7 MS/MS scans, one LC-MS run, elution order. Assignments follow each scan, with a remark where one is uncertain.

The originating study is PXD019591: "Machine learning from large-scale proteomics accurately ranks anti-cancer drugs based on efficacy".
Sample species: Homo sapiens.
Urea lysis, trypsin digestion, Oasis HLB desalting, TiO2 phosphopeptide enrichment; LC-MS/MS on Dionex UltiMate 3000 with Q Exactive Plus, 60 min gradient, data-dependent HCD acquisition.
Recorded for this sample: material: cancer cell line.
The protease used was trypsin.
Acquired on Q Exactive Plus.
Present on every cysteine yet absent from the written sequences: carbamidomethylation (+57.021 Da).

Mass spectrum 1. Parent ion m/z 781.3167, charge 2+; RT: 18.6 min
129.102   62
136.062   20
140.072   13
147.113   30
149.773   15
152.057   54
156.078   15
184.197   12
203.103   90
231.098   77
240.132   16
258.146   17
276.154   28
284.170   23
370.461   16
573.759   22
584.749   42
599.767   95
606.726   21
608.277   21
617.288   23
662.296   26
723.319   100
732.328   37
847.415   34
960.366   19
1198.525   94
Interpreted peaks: 147.113 y1+ +K | 276.154 y2+ +E | 662.296 y5+ +EQE | 847.415 y7+ +GK | 231.098 b2+ +TE | 129.102 y1-H2O+ | 258.146 y2-H2O+ | 573.759 y10-H3PO4++ | 617.288 y11-H3PO4++ | 203.103 a2+ | 732.328 prec-H3PO4++
Best hit: TESS[+79.9663]TEGKEQEEK (prob. 45%) / TESST[+79.9663]EGKEQEEK (prob. 40%) / TES[+79.9663]STEGKEQEEK (prob. 10%)
The site of the modification is ambiguous.
Neutral mass: 1560.619 Da

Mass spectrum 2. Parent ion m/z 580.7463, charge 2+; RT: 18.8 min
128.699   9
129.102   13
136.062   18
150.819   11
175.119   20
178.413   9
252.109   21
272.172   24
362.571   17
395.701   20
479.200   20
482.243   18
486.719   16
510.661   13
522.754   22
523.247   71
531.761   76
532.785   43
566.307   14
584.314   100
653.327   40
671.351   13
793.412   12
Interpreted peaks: 175.119 y1+ +R | 272.172 y2+ +P | 584.314 y5+ +PSQ | 566.307 y5-H2O+ | 653.327 y6-H3PO4+ | 395.701 y7-H3PO4++ | 479.200 b5-H3PO4+ | 531.761 prec-H3PO4++
Best hit: TNGHS[+79.9663]PSQPR (prob. 95%)
Calculated mass: 1159.4772 Da
Precursor mass error: +0.8 ppm
Backbone bonds with an ion: 3 of 9
Neutral mass: 1159.478 Da

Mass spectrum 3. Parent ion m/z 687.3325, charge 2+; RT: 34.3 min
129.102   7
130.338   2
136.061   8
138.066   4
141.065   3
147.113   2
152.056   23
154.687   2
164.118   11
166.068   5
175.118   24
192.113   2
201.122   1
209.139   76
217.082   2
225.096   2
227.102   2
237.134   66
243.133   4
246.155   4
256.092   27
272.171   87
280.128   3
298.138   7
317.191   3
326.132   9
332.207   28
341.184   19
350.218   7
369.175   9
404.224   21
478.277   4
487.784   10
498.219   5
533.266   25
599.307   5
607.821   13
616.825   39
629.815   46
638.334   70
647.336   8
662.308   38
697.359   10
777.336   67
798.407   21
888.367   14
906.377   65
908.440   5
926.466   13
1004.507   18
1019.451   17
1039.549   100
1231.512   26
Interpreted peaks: 175.118 y1+ +R | 272.171 y2+ +P | 237.134 b2+ +HV | 350.218 b3+ +L | 478.277 b4+ +Q | 697.359 y7-H3PO4+ | 798.407 y8-H3PO4+ | 926.466 y9-H3PO4+ | 1039.549 y10-H3PO4+ | 332.207 b3-H2O+ | 1004.507 b10-H3PO4+ | 209.139 a2+
Best hit: HVLQTAVADS[+79.9663]PR (prob. 85%) / HVLQT[+79.9663]AVADSPR (prob. 15%)
The site of the modification is ambiguous.
Calculated mass: 1372.6500 Da
Precursor mass error: +0.3 ppm
Backbone bonds with an ion: 5 of 11
Neutral mass: 1372.650 Da

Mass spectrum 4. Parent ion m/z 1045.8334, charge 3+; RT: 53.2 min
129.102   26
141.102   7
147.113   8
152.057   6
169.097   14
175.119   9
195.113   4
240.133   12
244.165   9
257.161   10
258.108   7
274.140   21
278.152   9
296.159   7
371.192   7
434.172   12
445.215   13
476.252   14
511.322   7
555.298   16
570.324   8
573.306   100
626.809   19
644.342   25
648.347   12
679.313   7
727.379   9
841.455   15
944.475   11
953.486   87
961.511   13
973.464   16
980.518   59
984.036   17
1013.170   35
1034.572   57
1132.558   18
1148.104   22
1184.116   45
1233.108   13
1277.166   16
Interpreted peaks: 147.113 y1+ +K | 278.152 y2+ +M | 476.252 y4+ +PT | 573.306 y5+ +P | 644.342 y6+ +A | 1132.558 y10+ | 257.161 b2+ +KQ | 570.324 b5+ +ELA | 973.464 b9+ | 129.102 y1-H2O+ | 555.298 y5-H2O+ | 727.379 y7-H3PO4+ | 1034.572 y10-H3PO4+ | 240.133 b2-NH3+ | 953.486 b18-H3PO4++ | 1233.108 b23-H3PO4++ | 1013.170 prec-H3PO4+++ | 141.102 int(AP-CO) | 169.097 int(AP) | 195.113 int(PP) | 258.108 int(QE) | 296.159 int(PPT) | 371.192 int(QEL)
Best hit: KQELANSSDATLPDRPLS[+79.9663]PPLT[+79.9663]APPTMK (prob. 85%) / something else (prob. 15%)
Calculated mass: 3134.4760 Da
Precursor mass error: +0.7 ppm
Backbone bonds with an ion: 9 of 27
Neutral mass: 3134.478 Da

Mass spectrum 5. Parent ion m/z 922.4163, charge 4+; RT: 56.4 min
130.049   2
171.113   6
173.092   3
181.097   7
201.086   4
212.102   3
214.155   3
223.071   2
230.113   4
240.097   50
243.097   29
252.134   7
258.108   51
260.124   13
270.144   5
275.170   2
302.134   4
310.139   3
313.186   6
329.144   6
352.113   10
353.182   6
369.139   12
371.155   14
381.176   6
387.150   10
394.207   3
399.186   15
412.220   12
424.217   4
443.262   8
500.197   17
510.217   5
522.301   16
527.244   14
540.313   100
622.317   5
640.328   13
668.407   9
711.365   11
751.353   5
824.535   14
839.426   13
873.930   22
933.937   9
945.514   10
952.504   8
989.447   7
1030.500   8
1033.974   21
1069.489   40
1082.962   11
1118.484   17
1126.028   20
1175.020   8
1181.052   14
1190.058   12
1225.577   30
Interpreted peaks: 275.170 y2+ +QK | 443.262 y4+ +PA | 540.313 y5+ +P | 668.407 y6+ +K | 945.514 y8+ +NY | 1082.962 y18++ | 1118.484 y19++ +A | 1175.020 y20++ +I | 243.097 b2+ +[+42.0106]-AE | 371.155 b3+ +Q | 500.197 b4+ +E | 933.937 y16-H3PO4++ | 1033.974 y18-H3PO4++ | 1069.489 y19-H3PO4++ | 1126.028 y20-H3PO4++ | 1190.058 y21-H3PO4++ | 1225.577 y22-H3PO4++ | 173.092 int(TA) | 201.086 int(AE) | 230.113 int(EQ-CO) | 240.097 int(EQ-H2O) | 252.134 int(PTA-H2O) | 258.108 int(EQ) | 270.144 int(PTA) | 302.134 int(TAE) | 313.186 int(QLA) | 329.144 int(AEQ) | 369.139 int(EQE-H2O) | 387.150 int(EQE) | 394.207 int(PPAQ) | 399.186 int(EPTA) | 527.244 int(PTAEQ) | 640.328 int(PTAEQL)
Best hit: [+42.0106]-AEQEPTAEQLAQIAAENEEDEHS[+79.9663]VNYKPPAQK (prob. 90%)
Calculated mass: 3685.6421 Da
Precursor mass error: -1.6 ppm
Backbone bonds with an ion: 11 of 31
Neutral mass: 3685.636 Da

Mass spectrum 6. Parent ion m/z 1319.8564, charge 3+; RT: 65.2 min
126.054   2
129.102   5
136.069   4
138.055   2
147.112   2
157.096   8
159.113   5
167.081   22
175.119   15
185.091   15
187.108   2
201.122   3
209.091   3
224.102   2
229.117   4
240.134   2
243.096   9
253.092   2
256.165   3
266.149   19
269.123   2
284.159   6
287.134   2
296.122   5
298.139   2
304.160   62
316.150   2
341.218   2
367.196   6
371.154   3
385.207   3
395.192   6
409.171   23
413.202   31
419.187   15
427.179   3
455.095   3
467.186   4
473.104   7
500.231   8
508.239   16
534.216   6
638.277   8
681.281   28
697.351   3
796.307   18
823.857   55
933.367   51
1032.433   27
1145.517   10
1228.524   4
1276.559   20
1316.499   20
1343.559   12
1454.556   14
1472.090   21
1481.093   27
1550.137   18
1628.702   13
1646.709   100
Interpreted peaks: 175.119 y1+ +R | 304.160 y2+ +E | 419.187 y3+ +D | 534.216 y4+ +D | 681.281 y5+ +F | 796.307 y6+ +D | 933.367 y7+ +H | 467.186 y7++ | 1032.433 y8+ +V | 1145.517 y9+ +L | 1276.559 y10+ +M | 1646.709 y14+ | 823.857 y14++ | 243.096 b2+ +[+42.0106]-AE | 427.179 b4+ +PS | 287.134 y2-NH3+ | 1628.702 y14-H2O+ | 409.171 b4-H2O+ | 508.239 b5-H2O+ | 1454.556 b28-H2O++ | 157.096 int(PS-CO) | 159.113 int(SV-CO) | 167.081 int(PS-H2O) | 185.091 int(PS) | 187.108 int(SV) | 201.122 int(VE-CO) | 229.117 int(VE) | 253.092 int(DH) | 266.149 int(PSV-H2O) | 284.159 int(PSV) | 298.139 int(SVE-H2O) | 316.150 int(SVE) | 371.154 int(DPSA) | 413.202 int(EPSV) | 500.231 int(PSVES)
Best hit: [+42.0106]-AEPSVESSS[+79.9663]PGGSATSDDHEFDPSADMLVHDFDDER (prob. 35%) / [+42.0106]-AEPSVESSSPGGSATS[+79.9663]DDHEFDPSADMLVHDFDDER (prob. 15%) / [+42.0106]-AEPSVESSSPGGS[+79.9663]ATSDDHEFDPSADMLVHDFDDER (prob. 15%) / [+42.0106]-AEPSVESS[+79.9663]SPGGSATSDDHEFDPSADMLVHDFDDER (prob. 10%) / something else (prob. 25%)
The site of the modification is ambiguous.
Neutral mass: 3956.547 Da

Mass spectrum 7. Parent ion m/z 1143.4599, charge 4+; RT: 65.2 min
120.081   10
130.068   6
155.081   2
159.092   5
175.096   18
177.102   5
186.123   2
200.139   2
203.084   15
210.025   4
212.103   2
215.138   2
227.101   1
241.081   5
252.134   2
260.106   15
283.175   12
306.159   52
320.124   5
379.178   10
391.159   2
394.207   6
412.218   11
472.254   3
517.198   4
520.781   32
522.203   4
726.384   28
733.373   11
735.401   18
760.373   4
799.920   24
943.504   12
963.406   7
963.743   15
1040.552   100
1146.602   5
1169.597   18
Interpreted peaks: 306.159 y2+ +MR | 943.504 y9+ | 472.254 y9++ | 1040.552 y10+ +P | 520.781 y10++ | 1169.597 y11+ +E | 726.384 y14++ +PGK | 799.920 y15++ +F | 203.084 b2+ +MA | 260.106 b3+ +G | 522.203 b5+ +FD | 155.081 int(PG) | 186.123 int(GK) | 227.101 int(EP) | 283.175 int(PGK) | 320.124 int(GFD) | 391.159 int(AGFD) | 412.218 int(PGKE) | 120.081 imm(F) | 159.092 imm(W)
Best hit: MAGFDGS[+79.9663]AWDEEEEEPPDHQY[+79.9663]YNDFPGKEPPLGGVVDMR (prob. 35%) / MAGFDGS[+79.9663]AWDEEEEEPPDHQYY[+79.9663]NDFPGKEPPLGGVVDMR (prob. 35%) / MAGFDGSAWDEEEEEPPDHQY[+79.9663]Y[+79.9663]NDFPGKEPPLGGVVDMR (prob. 20%)
The site of the modification is ambiguous.
Neutral mass: 4569.810 Da